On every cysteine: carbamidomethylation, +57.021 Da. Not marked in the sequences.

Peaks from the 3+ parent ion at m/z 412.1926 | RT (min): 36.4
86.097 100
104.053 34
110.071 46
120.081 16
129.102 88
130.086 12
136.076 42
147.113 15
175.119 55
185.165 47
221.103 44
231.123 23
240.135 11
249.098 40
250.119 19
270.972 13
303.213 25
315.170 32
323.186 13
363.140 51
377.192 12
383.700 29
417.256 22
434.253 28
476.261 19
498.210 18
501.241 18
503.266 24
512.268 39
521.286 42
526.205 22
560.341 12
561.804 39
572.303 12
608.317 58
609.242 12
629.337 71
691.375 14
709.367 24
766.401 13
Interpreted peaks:
175.119	y1
303.213	y2
434.253	y3
521.286	y4
608.317	y5
709.367	y6
249.098	b2
363.140	b3
526.205	b4
609.242	b5-H2O
221.103	a2
498.210	a4
104.053	imm M
110.071	imm H
136.076	imm Y
Top candidate: [Gln->pyro-Glu]-QHNYTSSMKR (0.99)
Modified residues: cyclisation to pyroglutamate on the N-terminus
Chemical formula: C51H79N17O17S
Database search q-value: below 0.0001
Neutral mass: 1233.556 Da

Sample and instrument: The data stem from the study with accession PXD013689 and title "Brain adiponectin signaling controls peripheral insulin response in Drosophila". Sampled organism(s): Drosophila melanogaster. Recorded for this sample: material: whole larvae lysate; extract: anti-Myc immunoprecipitation. Proteolysis: trypsin. Which instrument? Q Exactive.